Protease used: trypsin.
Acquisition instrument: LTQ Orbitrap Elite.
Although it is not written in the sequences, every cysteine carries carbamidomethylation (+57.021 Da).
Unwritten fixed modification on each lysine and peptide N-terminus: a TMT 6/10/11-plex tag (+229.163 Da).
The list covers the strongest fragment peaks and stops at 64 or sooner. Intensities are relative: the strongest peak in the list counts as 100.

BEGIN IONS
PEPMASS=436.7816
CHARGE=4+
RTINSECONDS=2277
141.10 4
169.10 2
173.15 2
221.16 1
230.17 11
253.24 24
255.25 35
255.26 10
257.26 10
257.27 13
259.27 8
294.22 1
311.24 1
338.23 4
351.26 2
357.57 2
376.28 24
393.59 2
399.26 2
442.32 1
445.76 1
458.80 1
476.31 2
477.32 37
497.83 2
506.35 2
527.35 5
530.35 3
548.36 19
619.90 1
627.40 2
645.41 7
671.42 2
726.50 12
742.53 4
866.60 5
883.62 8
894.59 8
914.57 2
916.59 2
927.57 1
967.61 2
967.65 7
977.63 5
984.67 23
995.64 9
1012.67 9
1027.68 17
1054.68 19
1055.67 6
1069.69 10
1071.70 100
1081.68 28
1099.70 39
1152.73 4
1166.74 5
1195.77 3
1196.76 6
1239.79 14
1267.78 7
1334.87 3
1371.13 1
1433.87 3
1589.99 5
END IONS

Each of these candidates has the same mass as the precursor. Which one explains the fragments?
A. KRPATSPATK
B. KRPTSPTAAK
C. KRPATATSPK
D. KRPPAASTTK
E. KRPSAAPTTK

The peptide is KRPATSPATK (A). b and y ions with a match: 10 for A, 2 for B, 4 for C, 5 for D and 6 for E.

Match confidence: 99%
Fragment matches:
230.17  tag ion
294.22  b1++
338.23  b5+++
376.28  y1
477.32  y2
497.83  b5-H2O++
530.35  y3-H2O
548.36  y3
627.40  y4-H2O
645.41  y4
726.50  b2-NH3
894.59  b4-NH3
984.67  a5
995.64  b5-NH3
1012.67  b5
1071.70  a6
1099.70  b6
1196.76  b7
1239.79  a8
1267.78  b8